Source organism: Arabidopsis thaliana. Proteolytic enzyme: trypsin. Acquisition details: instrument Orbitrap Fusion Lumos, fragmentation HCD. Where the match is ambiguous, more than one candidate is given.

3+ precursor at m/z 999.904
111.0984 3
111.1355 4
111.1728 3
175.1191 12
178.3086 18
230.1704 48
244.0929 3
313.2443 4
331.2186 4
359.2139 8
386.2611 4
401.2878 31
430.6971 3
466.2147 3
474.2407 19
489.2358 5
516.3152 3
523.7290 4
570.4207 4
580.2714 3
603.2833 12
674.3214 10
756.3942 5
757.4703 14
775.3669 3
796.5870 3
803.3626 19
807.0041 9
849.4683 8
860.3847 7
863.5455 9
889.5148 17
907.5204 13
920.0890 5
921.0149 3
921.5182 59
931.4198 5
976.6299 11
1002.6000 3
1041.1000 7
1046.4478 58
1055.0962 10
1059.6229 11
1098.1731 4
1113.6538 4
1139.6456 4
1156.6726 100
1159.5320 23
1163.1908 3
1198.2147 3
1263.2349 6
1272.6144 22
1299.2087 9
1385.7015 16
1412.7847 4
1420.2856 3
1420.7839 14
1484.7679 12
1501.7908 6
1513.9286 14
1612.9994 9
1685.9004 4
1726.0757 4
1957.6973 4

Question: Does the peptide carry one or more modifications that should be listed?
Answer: Yes, specifically a TMT 6/10/11-plex tag on the N-terminus and a TMT 6/10/11-plex tag on K13.

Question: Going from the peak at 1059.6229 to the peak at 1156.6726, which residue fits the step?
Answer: The step is 97.0497; proline (P) has residue mass 97.0528 and matches it.

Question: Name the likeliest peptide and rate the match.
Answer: (tmt)-EDEAEGADILLVK(tmt)PGLPYLDIIR, confident

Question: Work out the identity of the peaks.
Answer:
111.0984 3 unknown
111.1355 4 unknown
111.1728 3 unknown
175.1191 12 y1
178.3086 18 unknown
230.1704 48 cleaved tag
244.0929 3 internal-GAD
313.2443 4 unknown
331.2186 4 a1
359.2139 8 b1
386.2611 4 unknown
401.2878 31 y3
430.6971 3 unknown
466.2147 3 unknown
474.2407 19 b2
489.2358 5 internal-PYLD
516.3152 3 y4
523.7290 4 unknown
570.4207 4 internal-LVK(tmt)
580.2714 3 unknown
603.2833 12 b3
674.3214 10 b4
756.3942 5 unknown
757.4703 14 y11²⁺
775.3669 3 a5
796.5870 3 unknown
803.3626 19 b5
807.0041 9 y12²⁺
849.4683 8 unknown
860.3847 7 b6
863.5455 9 y13²⁺
889.5148 17 y7
907.5204 13 unknown
920.0890 5 y14²⁺
921.0149 3 unknown
921.5182 59 b13²⁺
931.4198 5 b7
976.6299 11 y15²⁺
1002.6000 3 y8
1041.1000 7 unknown
1046.4478 58 b8
1055.0962 10 b16²⁺
1059.6229 11 y9
1098.1731 4 y18²⁺
1113.6538 4 unknown
1139.6456 4 y10-NH3
1156.6726 100 y10
1159.5320 23 b9
1163.1908 3 unknown
1198.2147 3 y20²⁺
1263.2349 6 unknown
1272.6144 22 b10
1299.2087 9 b20²⁺
1385.7015 16 b11
1412.7847 4 unknown
1420.2856 3 unknown
1420.7839 14 unknown
1484.7679 12 b12
1501.7908 6 unknown
1513.9286 14 y11
1612.9994 9 y12
1685.9004 4 unknown
1726.0757 4 y13
1957.6973 4 unknown